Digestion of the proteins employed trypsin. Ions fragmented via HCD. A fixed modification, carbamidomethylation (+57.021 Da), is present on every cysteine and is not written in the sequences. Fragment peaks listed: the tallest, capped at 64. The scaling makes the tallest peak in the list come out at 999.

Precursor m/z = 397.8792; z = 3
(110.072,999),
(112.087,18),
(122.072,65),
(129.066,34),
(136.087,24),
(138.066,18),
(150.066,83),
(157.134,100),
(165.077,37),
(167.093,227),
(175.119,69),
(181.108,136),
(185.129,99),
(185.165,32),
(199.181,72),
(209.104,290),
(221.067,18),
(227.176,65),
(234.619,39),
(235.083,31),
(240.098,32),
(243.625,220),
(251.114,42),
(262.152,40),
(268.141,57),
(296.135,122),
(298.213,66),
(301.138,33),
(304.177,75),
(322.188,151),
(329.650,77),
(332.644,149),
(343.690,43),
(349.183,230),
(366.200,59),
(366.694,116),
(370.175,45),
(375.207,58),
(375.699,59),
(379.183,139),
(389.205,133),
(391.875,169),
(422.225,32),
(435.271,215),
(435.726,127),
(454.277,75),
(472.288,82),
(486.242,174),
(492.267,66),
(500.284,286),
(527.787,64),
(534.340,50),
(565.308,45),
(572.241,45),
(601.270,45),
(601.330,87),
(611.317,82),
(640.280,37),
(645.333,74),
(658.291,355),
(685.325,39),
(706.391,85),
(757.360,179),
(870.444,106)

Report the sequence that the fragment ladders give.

The precursor's neutral mass is 1190.616 Da, given m/z 397.8792 and charge 3+.

y-ion ladder, read starting at the C-terminus, from H2O plus a proton (19.018):
y1 175.119: +156.101 = R
y2 262.152: +87.033 = S
y3 349.183: +87.031 = S
y4 486.242: +137.059 = H
y5 601.270: +115.028 = possibly D
y6 658.291: +57.021 = G
y7 757.360: +99.069 = V
y8 870.444: +113.084 = L/I
Last y ion to MH+: 321.18 = an open gap

Reading the b ions from the N-terminus, with a proton (1.007) as the start:
b2 209.104: +208.097 = a gap (could be A + H, in either order)
b3 322.188: +113.084 = L/I
b4 435.271: +113.083 = L/I
b5 534.340: +99.069 = V
b7 706.391: +172.051 = a gap (could be D + G, in either order)

The steps fix [gap 208.097]LLVG[gap 115.028]HSSR, where a mass stands for residues that they leave open. L stands for leucine or isoleucine, which have the same mass.

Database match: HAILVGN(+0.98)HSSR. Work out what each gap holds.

- HA: calculated 208.096, observed 208.097
- N(+0.98): calculated 115.027, observed 115.028
Total: 1190.616 Da calculated, 1190.616 Da from the precursor.

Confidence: near certain
Explained peaks: imm(H) 110.07, imm(R-NH3) 112.09, internal AI-CO 157.13, y1 175.12, a2 181.11, internal AI 185.13, internal IL-CO 199.18, b2 209.10, internal IL 227.18, y4-H2O++ 234.62, y4++ 243.63, y2 262.15, internal AIL 298.21, y5++ 301.14, b3-H2O 304.18, b3 322.19, y6++ 329.65, y3 349.18, y7-H2O++ 370.18, y7++ 379.18, precursor-H2O+++ 391.88, b8++ 422.23, b4 435.27, y8++ 435.73, y4 486.24, y9++ 492.27, y10++ 527.79, b5 534.34, y5 601.27, y6-H2O 640.28, y6 658.29, b7 706.39, y7 757.36, y8 870.44